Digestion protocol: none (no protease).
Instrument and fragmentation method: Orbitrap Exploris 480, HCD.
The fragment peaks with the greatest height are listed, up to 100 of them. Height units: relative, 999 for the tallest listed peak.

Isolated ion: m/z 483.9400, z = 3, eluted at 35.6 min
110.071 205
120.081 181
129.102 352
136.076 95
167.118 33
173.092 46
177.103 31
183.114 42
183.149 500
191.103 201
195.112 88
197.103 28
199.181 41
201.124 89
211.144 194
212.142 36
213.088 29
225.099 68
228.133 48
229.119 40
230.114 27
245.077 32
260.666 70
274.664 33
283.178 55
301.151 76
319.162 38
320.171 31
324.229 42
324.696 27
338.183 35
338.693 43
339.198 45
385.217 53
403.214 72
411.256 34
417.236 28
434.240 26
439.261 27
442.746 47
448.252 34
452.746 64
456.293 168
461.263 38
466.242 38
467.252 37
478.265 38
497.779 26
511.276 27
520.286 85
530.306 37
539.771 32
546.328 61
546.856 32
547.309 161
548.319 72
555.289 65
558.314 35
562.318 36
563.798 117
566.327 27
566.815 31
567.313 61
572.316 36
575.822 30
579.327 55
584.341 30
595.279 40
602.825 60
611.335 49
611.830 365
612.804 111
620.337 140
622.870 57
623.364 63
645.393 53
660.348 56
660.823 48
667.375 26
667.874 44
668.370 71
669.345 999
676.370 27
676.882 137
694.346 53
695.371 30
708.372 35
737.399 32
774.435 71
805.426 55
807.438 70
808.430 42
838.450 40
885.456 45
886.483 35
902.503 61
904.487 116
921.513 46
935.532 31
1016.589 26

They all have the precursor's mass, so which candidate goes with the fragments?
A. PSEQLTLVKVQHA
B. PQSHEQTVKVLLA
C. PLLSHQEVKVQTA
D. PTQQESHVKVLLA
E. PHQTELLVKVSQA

Answer: C
How many b and y ions does each candidate match? 2 for A, 1 for B, 22 for C, 2 for D and 1 for E.

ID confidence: 99%
Peak labels:
imm(H): 110.071
y2-H2O: 173.092
int(LS-H2O): 183.114
a2: 183.149
y2: 191.103
int(SH-CO): 197.103
int(LS): 201.124
b2: 211.144
int(SH): 225.099
int(VQ): 228.133
int(EV): 229.119
int(QT): 230.114
b5 2+: 274.664
y3-H2O: 301.151
y3: 319.162
int(LSH-H2O): 320.171
b3: 324.229
int(LSH): 338.183
b6 2+: 338.693
b7 2+: 403.214
b4: 411.256
y8-H2O 2+: 442.746
b8 2+: 452.746
int(LSHQ): 466.242
parent-NH3 3+: 478.265
y9-H2O 2+: 511.276
y9 2+: 520.286
b5-H2O: 530.306
y5: 546.328
b5: 548.319
y10-NH3 2+: 555.289
y10 2+: 563.798
b10 2+: 566.327
y11-H2O 2+: 611.335
y11-NH3 2+: 611.830
y11 2+: 620.337
y6: 645.393
y12-H2O 2+: 667.874
y12-NH3 2+: 668.370
b6: 676.370
y12 2+: 676.882
y7: 774.435
b7: 805.426
b8-H2O: 886.483
y8: 902.503
b8: 904.487